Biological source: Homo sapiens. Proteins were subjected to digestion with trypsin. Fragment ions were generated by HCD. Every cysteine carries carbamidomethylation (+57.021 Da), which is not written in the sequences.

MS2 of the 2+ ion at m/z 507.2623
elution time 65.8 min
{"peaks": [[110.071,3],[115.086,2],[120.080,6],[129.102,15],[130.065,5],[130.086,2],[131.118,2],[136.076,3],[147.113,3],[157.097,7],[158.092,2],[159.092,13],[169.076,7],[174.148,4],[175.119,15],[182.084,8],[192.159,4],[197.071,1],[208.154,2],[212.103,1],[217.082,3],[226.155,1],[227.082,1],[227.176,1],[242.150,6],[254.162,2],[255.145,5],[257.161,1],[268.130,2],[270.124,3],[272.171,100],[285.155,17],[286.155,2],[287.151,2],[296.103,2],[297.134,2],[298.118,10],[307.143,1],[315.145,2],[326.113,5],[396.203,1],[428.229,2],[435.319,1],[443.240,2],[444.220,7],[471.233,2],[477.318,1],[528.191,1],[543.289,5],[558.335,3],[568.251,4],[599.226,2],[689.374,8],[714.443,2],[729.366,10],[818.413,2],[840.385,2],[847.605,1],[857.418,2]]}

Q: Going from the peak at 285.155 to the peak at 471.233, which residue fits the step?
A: The residue matching the gap of 186.078 is tryptophan (W), residue mass 186.079.

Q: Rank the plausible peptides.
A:
  (carb)-IQWVGDPR (very strong)

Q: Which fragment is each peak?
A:
y2 272.171
b2 285.155
a1 129.102
y1 175.119
imm(W) 159.092
y6 729.366
b1 157.097
y4 444.220
y2-NH3 255.145
y5 543.289
y7 857.418
y1-NH3 158.092
int. QW 315.145
b2-NH3 268.130
int. WV 286.155
y2-H2O 254.162
a3 443.240
int. QW-CO 287.151
b3 471.233
a2 257.161

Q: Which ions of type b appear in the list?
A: b1, b2 and b3.

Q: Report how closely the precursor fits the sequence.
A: Expected m/z 507.2618; deviation +1.0 ppm.

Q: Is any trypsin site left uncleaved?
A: None.

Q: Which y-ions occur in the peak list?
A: y1, y2, y4, y5, y6 and y7.